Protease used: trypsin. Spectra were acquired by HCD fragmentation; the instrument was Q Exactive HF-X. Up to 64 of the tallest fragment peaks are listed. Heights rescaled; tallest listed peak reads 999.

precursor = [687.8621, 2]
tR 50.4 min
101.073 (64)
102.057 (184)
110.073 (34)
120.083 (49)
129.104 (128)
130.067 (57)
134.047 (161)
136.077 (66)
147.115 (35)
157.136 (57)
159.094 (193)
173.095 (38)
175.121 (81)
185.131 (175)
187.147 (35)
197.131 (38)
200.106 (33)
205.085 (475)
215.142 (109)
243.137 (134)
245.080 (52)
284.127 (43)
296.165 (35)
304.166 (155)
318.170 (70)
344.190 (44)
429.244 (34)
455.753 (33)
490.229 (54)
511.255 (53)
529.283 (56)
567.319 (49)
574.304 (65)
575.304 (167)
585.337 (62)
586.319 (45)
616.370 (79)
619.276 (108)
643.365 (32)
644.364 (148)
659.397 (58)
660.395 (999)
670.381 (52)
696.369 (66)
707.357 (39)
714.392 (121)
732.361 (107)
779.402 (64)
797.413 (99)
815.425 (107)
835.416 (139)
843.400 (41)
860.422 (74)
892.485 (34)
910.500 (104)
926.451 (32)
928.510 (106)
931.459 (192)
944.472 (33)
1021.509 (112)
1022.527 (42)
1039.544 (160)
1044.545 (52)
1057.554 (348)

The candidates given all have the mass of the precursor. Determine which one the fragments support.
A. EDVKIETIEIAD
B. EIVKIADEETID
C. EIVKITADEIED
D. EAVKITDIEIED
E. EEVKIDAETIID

A; EDVKIETIEIAD. Compare the matched b and y ions: 8 for A, 2 for B, 2 for C, 1 for D and 1 for E.

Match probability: 99%
What each peak is: y1 = 134.047, y2 = 205.085, y3 = 318.170, b2 = 245.080, b5 = 585.337, b7 = 815.425, b8 = 928.510, b9 = 1057.554, b9++ = 529.283, b5-H2O = 567.319, b6-H2O = 696.369, b7-H2O = 797.413, b8-H2O = 910.500, b8-H2O++ = 455.753, b9-H2O = 1039.544, a1 = 102.057